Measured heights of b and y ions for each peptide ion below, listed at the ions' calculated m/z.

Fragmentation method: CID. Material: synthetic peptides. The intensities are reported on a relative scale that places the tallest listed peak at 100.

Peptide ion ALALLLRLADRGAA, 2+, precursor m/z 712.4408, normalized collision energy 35
#1 256.166 [9] = b3
#2 369.250 [9] = b4
#3 374.215 [54] = y4
#4 415.236 [1] = y8(2+)
#5 432.805 [1] = b8(2+)
#6 468.324 [2] = b9(2+)
#7 471.778 [3] = y9(2+)
#8 482.334 [10] = b5
#9 489.242 [7] = y5
#10 525.837 [2] = b10(2+)
#11 528.320 [2] = y10(2+)
#12 560.279 [9] = y6
#13 584.862 [4] = y11(2+)
#14 595.418 [9] = b6
#15 603.888 [35] = b11(2+)
#16 620.380 [5] = y12(2+)
#17 632.398 [17] = b12(2+)
#18 667.917 [38] = b13(2+)
#19 673.363 [21] = y7
#20 676.922 [61] = y13(2+)
#21 751.519 [11] = b7
#22 829.464 [2] = y8
#23 864.603 [6] = b8
#24 935.640 [13] = b9
#25 942.548 [3] = y9
#26 1050.667 [100] = b10

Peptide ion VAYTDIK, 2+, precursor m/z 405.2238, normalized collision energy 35
#1 147.113 [1] = y1
#2 171.113 [30] = b2
#3 260.197 [25] = y2
#4 320.171 [3] = y5(2+)
#5 334.176 [4] = b3
#6 355.690 [2] = y6(2+)
#7 375.224 [2] = y3
#8 476.271 [9] = y4
#9 550.251 [20] = b5
#10 639.335 [100] = y5
#11 710.372 [15] = y6

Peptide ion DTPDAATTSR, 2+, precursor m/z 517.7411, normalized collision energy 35
#1 217.082 [3] = b2
#2 363.199 [2] = y3
#3 409.704 [100] = y8(2+)
#4 460.228 [1] = y9(2+)
#5 464.246 [6] = y4
#6 500.199 [8] = b5
#7 535.283 [6] = y5
#8 571.236 [3] = b6
#9 606.321 [2] = y6
#10 672.284 [1] = b7
#11 773.331 [1] = b8
#12 818.400 [14] = y8

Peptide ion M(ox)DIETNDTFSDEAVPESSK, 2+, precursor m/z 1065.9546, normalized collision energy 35
#1 321.177 [3] = y3
#2 376.154 [2] = b3
#3 450.219 [1] = y4
#4 505.196 [1] = b4
#5 547.272 [100] = y5
#6 646.341 [9] = y6
#7 717.378 [4] = y7
#8 835.314 [3] = b7
#9 846.420 [4] = y8
#10 936.362 [3] = b8
#11 961.447 [4] = y9
#12 1048.479 [14] = y10
#13 1083.430 [3] = b9
#14 1195.548 [6] = y11
#15 1285.489 [3] = b11
#16 1296.595 [6] = y12
#17 1411.622 [4] = y13
#18 1414.531 [5] = b12
#19 1485.569 [7] = b13
#20 1525.665 [5] = y14
#21 1584.637 [96] = b14
#22 1626.713 [9] = y15
#23 1755.755 [5] = y16
#24 1810.732 [3] = b16
#25 1897.764 [1] = b17

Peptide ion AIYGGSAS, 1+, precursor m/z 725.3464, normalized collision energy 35
#1 321.140 [3] = y4
#2 348.192 [2] = b3
#3 378.162 [13] = y5
#4 405.213 [4] = b4
#5 462.235 [12] = b5
#6 541.225 [70] = y6
#7 549.267 [37] = b6
#8 620.304 [100] = b7
#9 654.309 [2] = y7